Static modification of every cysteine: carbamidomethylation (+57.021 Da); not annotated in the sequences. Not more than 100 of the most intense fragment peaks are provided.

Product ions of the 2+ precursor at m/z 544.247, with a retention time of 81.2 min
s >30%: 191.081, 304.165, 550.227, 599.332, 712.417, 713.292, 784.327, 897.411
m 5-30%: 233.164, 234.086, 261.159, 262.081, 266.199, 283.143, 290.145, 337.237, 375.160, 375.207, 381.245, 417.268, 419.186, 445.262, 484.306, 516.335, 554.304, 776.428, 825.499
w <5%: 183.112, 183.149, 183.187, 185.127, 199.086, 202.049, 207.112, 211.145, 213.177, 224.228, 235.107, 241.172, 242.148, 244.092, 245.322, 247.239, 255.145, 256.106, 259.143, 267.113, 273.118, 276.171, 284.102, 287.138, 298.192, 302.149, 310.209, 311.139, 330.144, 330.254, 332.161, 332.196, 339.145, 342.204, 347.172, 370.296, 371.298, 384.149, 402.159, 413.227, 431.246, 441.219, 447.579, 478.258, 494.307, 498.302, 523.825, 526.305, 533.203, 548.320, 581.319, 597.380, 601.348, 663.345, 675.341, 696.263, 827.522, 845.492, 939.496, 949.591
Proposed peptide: [Carbamyl]-FLAYMEDR (high, 99%)
Elemental formula: C48H70N12O15S | Monoisotopic mass: 1086.4804 Da | Protein match: Chromodomain-helicase-DNA-binding protein 8 (CHD8, Q9HCK8) | Location: 2353-2360 | Protein's organism: Homo sapiens | Observed mass: 1086.479 Da | Order not shown by the fragments: D7-R8
What each peak is:
* 185.127 = internal LA
* 191.081 = b1
* 207.112 = internal AY-CO
* 235.107 = internal AY
* 273.118 = y2-NH3
* 276.171 = a2
* 290.145 = y2
* 304.165 = b2
* 402.159 = y3-NH3
* 419.186 = y3
* 533.203 = y4-NH3
* 550.227 = y4
* 696.263 = y5-NH3
* 713.292 = y5
* 784.327 = y6
* 897.411 = y7

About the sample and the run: Taxonomy: Homo sapiens. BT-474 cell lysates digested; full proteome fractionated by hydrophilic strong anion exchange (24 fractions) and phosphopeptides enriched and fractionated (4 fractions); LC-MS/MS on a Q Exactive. Sample conditions: strain: BT-474; material: cultured breast cancer cells; extract: full proteome, hydrophilic strong anion exchange fractionation; fraction: 22. The peptides result from digestion with trypsin. Fragmentation type: HCD.